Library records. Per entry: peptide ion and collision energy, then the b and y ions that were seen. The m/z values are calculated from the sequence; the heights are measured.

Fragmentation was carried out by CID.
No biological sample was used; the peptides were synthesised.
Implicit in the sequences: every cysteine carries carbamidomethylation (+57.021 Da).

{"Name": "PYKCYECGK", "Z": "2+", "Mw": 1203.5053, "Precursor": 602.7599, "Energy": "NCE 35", "m_z": [204.134, 247.107, 261.123, 275.128, 364.165, 389.218, 421.181, 472.702, 493.208, 501.196, 529.707, 549.249, 554.234, 656.271, 712.312, 816.302, 841.355, 944.396, 1001.386, 1058.407, 1107.460], "rel_int": [3, 2, 21, 2, 23, 13, 1, 57, 10, 1, 5, 20, 34, 27, 9, 100, 24, 75, 8, 6, 10], "assignment": ["y2", "y4 2+", "b2", "b4 2+", "y3", "b3", "b6 2+", "y7 2+", "y4", "b7 2+", "b8 2+", "b4", "y8 2+", "y5", "b5", "y6", "b6", "y7", "b7", "b8", "y8"]}

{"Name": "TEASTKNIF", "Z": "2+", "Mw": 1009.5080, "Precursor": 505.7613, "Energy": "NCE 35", "m_z": [166.086, 231.098, 279.170, 302.135, 366.680, 389.167, 390.716, 393.213, 423.222, 455.237, 490.214, 521.308, 618.309, 622.356, 709.388, 732.352, 780.425, 845.436], "rel_int": [37, 53, 6, 15, 3, 5, 1, 2, 47, 2, 3, 6, 7, 12, 26, 27, 100, 100], "assignment": ["y1", "b2", "y2", "b3", "b7 2+", "b4", "y7 2+", "y3", "b8 2+", "y8 2+", "b5", "y4", "b6", "y5", "y6", "b7", "y7", "b8"]}

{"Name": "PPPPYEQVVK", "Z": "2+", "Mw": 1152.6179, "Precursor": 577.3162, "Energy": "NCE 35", "m_z": [195.113, 246.181, 345.250, 383.211, 431.737, 473.308, 480.263, 528.790, 552.282, 681.324, 809.383, 862.467, 908.451, 959.520, 1007.520, 1056.572], "rel_int": [3, 2, 1, 1, 7, 2, 100, 70, 1, 2, 2, 8, 4, 26, 6, 2], "assignment": ["b2", "y2", "y3", "y6 2+", "y7 2+", "y4", "y8 2+", "y9 2+", "b5", "b6", "b7", "y7", "b8", "y8", "b9", "y9"]}

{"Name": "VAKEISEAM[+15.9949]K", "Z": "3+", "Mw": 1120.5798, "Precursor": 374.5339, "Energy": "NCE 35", "m_z": [171.113, 271.171, 291.134, 294.148, 314.687, 347.676, 365.185, 414.727, 428.250, 476.244, 494.228, 511.763, 541.334, 581.260, 628.366, 823.387], "rel_int": [7, 2, 11, 1, 6, 5, 15, 2, 1, 59, 15, 100, 6, 8, 1, 2], "assignment": ["b2", "b5 2+", "y5 2+", "y2", "b6 2+", "y6 2+", "y3", "b8 2+", "b4", "y8 2+", "y4", "y9 2+", "b5", "y5", "b6", "y7"]}

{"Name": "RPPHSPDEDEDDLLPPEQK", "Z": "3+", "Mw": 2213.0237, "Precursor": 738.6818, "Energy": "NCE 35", "m_z": [275.171, 458.717, 470.261, 488.273, 501.267, 516.231, 575.305, 580.752, 592.296, 598.320, 638.265, 649.809, 672.358, 695.779, 711.404, 714.330, 752.321, 787.385, 808.863, 820.370, 824.488, 857.389, 863.886, 916.427, 939.515, 970.437, 980.942, 1031.454, 1034.466, 1054.542], "rel_int": [2, 1, 3, 2, 3, 3, 3, 5, 1, 69, 5, 2, 7, 12, 12, 2, 31, 2, 100, 2, 2, 3, 1, 1, 2, 3, 3, 1, 2, 2], "assignment": ["y2", "b8 2+", "y8 2+", "b4", "y4", "b9 2+", "b5", "b10 2+", "y10 2+", "y5", "b11 2+", "y11 2+", "b6", "b12 2+", "y6", "y12 2+", "b13 2+", "b7", "b14 2+", "y14 2+", "y7", "b15 2+", "y15 2+", "b8", "y8", "b17 2+", "y17 2+", "b9", "b18 2+", "y9"]}